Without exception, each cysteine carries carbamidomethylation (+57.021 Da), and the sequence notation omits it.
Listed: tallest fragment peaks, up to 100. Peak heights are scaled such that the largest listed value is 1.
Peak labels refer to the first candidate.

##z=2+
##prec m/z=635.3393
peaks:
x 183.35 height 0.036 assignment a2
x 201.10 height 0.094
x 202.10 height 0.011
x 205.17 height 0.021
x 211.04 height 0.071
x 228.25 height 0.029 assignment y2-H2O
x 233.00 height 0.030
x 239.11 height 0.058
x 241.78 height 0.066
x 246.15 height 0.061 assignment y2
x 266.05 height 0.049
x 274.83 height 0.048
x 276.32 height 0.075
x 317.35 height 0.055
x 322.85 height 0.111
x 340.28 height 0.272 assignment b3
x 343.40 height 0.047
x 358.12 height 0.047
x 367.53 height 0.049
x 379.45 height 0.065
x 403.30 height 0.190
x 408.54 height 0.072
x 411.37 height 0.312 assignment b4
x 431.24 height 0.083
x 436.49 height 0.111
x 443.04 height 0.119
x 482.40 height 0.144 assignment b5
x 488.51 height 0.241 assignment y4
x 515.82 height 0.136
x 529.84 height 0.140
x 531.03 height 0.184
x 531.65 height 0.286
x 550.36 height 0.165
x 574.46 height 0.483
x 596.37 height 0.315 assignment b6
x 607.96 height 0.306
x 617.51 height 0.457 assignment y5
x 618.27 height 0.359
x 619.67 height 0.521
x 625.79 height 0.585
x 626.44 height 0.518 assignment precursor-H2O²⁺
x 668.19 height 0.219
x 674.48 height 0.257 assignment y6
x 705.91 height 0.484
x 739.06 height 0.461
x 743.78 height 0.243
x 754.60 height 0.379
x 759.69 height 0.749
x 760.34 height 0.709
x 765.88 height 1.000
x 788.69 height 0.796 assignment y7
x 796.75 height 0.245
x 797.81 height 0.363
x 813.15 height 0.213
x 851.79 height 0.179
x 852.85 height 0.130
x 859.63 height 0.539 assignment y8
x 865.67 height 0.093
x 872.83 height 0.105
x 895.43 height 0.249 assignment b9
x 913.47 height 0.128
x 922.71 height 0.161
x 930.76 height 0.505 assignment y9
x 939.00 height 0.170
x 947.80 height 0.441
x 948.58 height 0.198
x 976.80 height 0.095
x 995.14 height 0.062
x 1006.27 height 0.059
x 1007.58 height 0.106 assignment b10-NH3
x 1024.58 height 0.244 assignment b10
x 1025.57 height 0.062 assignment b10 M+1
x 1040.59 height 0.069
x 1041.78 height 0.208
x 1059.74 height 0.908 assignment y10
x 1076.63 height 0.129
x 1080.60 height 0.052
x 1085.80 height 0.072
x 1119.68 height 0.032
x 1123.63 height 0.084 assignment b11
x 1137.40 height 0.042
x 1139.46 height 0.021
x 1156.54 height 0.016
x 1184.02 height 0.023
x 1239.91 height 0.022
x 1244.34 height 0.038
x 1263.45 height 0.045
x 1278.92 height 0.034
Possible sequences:
1. (+26.02)-ALEAANGELEVK, probability 80%

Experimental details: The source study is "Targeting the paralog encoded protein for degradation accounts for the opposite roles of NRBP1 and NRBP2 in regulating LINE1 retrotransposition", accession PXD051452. Sample from Homo sapiens. Recorded for this sample: strain: MCF-7; material: cells; extract: immunoprecipitate, in-gel trypsin digest. enzyme=trypsin. MS2 resolution: low (0.5 m/z tolerance).